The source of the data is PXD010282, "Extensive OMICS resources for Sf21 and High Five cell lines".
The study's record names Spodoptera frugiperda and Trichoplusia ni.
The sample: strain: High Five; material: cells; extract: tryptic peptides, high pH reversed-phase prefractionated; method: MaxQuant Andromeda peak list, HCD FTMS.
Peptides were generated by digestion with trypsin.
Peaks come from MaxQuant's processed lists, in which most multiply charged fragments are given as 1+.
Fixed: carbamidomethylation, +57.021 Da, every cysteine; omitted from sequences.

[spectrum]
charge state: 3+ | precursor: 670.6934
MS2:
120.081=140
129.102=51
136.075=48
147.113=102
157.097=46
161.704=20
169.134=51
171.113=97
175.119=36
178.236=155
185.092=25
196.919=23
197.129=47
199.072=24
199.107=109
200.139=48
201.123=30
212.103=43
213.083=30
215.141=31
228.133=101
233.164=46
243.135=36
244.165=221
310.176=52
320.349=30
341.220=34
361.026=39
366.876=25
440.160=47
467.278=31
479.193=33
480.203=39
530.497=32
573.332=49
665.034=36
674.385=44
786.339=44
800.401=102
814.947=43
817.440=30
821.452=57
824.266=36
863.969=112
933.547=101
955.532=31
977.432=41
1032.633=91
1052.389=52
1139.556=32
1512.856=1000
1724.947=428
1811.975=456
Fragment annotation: 175.119 is y1; 573.332 is y5; 674.385 is y6; 821.452 is y7; 1512.856 is y13; 1724.947 is y15; 1811.975 is y16; 199.107 is b2; 480.203 is b5-H2O; 171.113 is a2; 157.097 is internal PS-CO; 169.134 is internal PV-CO; 185.092 is internal PS; 197.129 is internal PV; 120.081 is Imm-F
Leading candidate: TPSPDPIREPVFTSTPLR
Confidence: 90%
Not ruled out: nothing close
PTMs: none
Molecular formula: C90H144N24O28
Explained intensity: 56%
Bonds covered: 7 of 17